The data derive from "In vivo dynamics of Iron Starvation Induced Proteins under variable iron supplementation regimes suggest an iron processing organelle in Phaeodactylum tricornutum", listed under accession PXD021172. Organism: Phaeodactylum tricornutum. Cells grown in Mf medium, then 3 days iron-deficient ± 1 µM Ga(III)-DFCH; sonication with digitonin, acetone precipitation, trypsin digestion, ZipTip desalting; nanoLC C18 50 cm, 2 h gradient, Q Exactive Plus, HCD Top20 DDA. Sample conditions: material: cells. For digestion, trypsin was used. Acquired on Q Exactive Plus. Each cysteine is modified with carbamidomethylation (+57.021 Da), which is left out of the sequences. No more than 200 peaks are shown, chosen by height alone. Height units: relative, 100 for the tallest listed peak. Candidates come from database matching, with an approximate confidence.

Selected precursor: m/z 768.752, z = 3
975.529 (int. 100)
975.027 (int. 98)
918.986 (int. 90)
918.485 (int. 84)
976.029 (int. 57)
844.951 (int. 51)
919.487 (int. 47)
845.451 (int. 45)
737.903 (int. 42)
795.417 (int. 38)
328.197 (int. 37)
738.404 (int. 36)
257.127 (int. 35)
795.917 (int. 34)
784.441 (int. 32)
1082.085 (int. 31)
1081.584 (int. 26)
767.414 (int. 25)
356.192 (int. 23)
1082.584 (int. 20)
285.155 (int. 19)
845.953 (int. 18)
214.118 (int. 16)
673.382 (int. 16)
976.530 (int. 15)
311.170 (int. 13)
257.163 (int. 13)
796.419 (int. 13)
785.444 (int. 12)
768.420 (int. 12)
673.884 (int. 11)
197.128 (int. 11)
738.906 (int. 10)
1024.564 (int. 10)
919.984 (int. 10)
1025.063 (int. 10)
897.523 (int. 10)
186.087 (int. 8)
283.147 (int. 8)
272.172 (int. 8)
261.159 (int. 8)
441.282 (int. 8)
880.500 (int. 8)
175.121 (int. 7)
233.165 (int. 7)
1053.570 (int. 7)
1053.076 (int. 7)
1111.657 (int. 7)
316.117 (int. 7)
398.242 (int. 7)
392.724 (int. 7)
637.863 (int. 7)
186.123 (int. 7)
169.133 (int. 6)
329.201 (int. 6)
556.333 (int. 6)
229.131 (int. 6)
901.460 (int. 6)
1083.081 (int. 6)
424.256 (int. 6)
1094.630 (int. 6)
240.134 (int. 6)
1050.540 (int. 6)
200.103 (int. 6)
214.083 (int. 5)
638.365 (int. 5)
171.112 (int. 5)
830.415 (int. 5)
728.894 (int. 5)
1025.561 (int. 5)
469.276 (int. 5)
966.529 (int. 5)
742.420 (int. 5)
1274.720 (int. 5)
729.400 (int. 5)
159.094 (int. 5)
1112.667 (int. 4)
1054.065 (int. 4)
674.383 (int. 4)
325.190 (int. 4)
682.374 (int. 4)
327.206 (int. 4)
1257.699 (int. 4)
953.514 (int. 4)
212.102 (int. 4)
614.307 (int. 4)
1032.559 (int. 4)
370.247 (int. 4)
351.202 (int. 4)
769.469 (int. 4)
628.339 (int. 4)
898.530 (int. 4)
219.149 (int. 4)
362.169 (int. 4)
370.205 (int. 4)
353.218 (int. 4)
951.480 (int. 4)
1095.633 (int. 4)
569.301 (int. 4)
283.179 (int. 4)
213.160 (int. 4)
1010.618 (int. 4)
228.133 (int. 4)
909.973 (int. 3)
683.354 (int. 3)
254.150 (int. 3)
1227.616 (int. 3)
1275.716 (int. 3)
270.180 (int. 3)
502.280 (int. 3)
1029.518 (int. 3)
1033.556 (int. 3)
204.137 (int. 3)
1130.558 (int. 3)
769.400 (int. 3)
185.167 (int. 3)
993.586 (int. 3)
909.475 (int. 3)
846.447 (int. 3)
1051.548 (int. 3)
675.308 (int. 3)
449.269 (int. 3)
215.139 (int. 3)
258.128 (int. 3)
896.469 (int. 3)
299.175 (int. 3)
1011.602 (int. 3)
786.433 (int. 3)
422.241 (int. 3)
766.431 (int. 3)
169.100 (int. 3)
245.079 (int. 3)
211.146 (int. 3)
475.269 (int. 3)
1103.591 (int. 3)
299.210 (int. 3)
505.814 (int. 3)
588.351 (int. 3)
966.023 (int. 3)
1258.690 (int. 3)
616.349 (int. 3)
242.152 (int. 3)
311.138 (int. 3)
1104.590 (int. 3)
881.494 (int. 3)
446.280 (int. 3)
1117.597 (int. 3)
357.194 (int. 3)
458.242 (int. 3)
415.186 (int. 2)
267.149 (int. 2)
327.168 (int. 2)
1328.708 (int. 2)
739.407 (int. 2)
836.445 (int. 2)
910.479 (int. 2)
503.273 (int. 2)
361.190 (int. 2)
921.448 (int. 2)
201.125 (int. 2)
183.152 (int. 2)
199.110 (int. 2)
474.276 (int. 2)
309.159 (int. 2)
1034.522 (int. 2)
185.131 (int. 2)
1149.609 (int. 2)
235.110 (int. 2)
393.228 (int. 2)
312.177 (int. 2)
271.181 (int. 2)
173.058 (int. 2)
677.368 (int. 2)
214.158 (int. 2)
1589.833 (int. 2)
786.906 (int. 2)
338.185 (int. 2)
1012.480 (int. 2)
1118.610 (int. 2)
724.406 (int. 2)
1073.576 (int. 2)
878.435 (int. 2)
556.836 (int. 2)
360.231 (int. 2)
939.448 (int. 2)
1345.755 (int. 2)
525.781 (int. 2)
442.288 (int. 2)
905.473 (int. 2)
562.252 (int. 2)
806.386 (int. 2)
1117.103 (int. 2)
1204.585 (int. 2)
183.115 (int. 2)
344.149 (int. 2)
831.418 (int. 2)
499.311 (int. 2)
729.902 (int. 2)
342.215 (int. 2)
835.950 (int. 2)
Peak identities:
y1 +R	175.121
y2 +P	272.172
y4 +AR	499.311
y7 +PST	784.441
y7^2+	392.724
y8 +L	897.523
y8^2+	449.269
y9 +L	1010.618
y9^2+	505.814
y10 +T	1111.657
y10^2+	556.333
y11 +Y	1274.720
y11^2+	637.863
y12 +A	1345.755
y12^2+	673.382
y13^2+ +E	737.903
y14 +D	1589.833
y14^2+	795.417
y15^2+ +V	844.951
y16^2+ +F	918.485
y17^2+ +L	975.027
y18^2+ +V	1024.564
y19^2+ +G	1053.076
y20^2+ +G	1081.584
y21^2+ +A	1117.103
b3 +AAG	200.103
b4 +G	257.127
b5 +V	356.192
b6 +L	469.276
b7 +F	616.349
y7-H2O	766.431
y8-NH3	880.500
y9-NH3	993.586
y10-NH3	1094.630
y11-NH3	1257.699
y13-H2O^2+	728.894
y14-NH3^2+	786.906
y15-H2O^2+	835.950
y15-NH3^2+	836.445
y16-H2O^2+	909.475
y17-H2O^2+	966.023
b5-H2O	338.185
a4	229.131
a5	328.197
a6	441.282
a7	588.351
internal-AGG	186.087
internal-TL-H2O	197.128
internal-VL	213.160
internal-GGV	214.118
internal-TL	215.139
internal-LF-CO	233.165
internal-LF	261.159
internal-GVL	270.180
internal-AGGV	285.155
internal-FVD	362.169
b4 isotope	258.128
a5 isotope	329.201
b5 isotope	357.194
y7^2+ isotope	393.228
a6 isotope	442.288
y10^2+ isotope	556.836
y11^2+ isotope	638.365
y12^2+ isotope	673.884
y12^2+ 2nd isotope	674.383
y13-H2O^2+ isotope	729.400
y13-H2O^2+ 2nd isotope	729.902
y13^2+ isotope	738.404
y13^2+ 2nd isotope	738.906
y13^2+ 3rd isotope	739.407
y7 isotope	785.444
y14^2+ isotope	795.917
y14^2+ 2nd isotope	796.419
y15^2+ isotope	845.451
y15^2+ 2nd isotope	845.953
y8 isotope	898.530
y16-H2O^2+ isotope	909.973
y16-H2O^2+ 2nd isotope	910.479
y16^2+ isotope	918.986
y16^2+ 2nd isotope	919.487
y16^2+ 3rd isotope	919.984
y17-H2O^2+ isotope	966.529
y17^2+ isotope	975.529
y17^2+ 2nd isotope	976.029
y17^2+ 3rd isotope	976.530
y18^2+ isotope	1025.063
y18^2+ 2nd isotope	1025.561
y19^2+ isotope	1053.570
y19^2+ 2nd isotope	1054.065
y20^2+ isotope	1082.085
y20^2+ 2nd isotope	1082.584
y20^2+ 3rd isotope	1083.081
y10-NH3 isotope	1095.633
y10 isotope	1112.667
y21^2+ isotope	1117.597
y11 isotope	1275.716
Assignment: AAGGVLFVDEAYTLLPSTARPR
Estimated probability: 99%
Mods: none
Monoisotopic mass: 2303.2274 Da
Bond coverage: 18 of 21
Residues whose order the peaks leave open: P16-T18, A19-R20